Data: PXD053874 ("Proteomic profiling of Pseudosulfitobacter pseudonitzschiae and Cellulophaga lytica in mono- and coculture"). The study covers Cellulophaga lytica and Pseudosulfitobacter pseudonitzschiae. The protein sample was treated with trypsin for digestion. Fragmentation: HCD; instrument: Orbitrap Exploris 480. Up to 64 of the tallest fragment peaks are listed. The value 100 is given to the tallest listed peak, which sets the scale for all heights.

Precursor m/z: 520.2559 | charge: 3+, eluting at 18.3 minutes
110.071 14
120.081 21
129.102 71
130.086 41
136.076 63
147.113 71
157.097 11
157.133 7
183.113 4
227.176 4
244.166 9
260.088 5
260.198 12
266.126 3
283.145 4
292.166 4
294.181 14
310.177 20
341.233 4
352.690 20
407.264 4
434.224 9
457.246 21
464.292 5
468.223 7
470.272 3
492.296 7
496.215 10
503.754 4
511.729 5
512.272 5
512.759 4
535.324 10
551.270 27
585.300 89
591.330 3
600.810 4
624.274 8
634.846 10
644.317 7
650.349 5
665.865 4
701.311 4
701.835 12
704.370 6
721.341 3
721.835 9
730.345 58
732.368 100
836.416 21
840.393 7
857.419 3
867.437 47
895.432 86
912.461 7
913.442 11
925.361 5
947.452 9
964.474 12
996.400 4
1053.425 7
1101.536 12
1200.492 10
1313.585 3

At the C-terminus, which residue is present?
K, lysine.

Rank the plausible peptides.
1. VGDSVHQGEDAGFIK	99%

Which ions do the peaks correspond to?
y1 +K at 147.11, y2 +I at 260.20, y3 +F at 407.26, y4 +G at 464.29, y5 +A at 535.32, y6 +D at 650.35, y8 +GE at 836.42, y9 +Q at 964.47, y10 +H at 1101.54, y10++ at 551.27, y11++ +V at 600.81, y12++ +S at 644.32, y13++ +D at 701.84, y13+++ at 468.22, y14++ +G at 730.35, b2 +VG at 157.10, y1-NH3 at 130.09, y9-NH3 at 947.45, y14-H2O++ at 721.34, y14-NH3++ at 721.84, a2 at 129.10, internal GDS at 260.09, internal HQ at 266.13, immonium H at 110.07, immonium F at 120.08